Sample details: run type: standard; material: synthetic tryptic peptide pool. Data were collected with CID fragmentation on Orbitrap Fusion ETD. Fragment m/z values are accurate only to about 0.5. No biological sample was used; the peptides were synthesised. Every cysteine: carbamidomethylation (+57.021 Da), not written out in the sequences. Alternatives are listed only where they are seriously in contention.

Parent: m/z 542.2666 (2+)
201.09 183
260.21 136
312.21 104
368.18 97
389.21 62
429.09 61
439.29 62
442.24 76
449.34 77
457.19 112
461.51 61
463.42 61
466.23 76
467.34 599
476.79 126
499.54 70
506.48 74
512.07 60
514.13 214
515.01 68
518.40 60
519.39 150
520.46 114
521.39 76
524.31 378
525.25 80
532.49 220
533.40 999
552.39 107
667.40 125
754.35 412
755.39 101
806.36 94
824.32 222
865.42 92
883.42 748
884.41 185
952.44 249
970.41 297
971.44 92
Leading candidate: LSESDYEKL, probability 99%
Modifications: none
Chemical formula: C47H74N10O19
Calculated monoisotopic mass: 1082.5132 Da
Matched intensity: 65%
Bond coverage: 8 of 8
Measured neutral mass: 1082.519 Da
Termini: one end was not made by the enzyme
Order not fixed by the main ion series: none
Peaks accounted for: {"201.09": "b2+", "260.21": "y2+", "312.21": "b3-H2O+", "389.21": "y3+", "442.24": "y7++", "476.79": "b8++ or y8-H2O++", "514.13": "b5-H2O+", "515.01": "b5-H2O+ iso1", "533.40": "prec-H2O++", "552.39": "y4+", "667.40": "y5+", "754.35": "y6+", "755.39": "y6+ iso1", "806.36": "b7-H2O+", "824.32": "b7+", "865.42": "y7-H2O+", "883.42": "y7+", "884.41": "y7+ iso1", "952.44": "b8+", "970.41": "y8+", "971.44": "y8+ iso1"}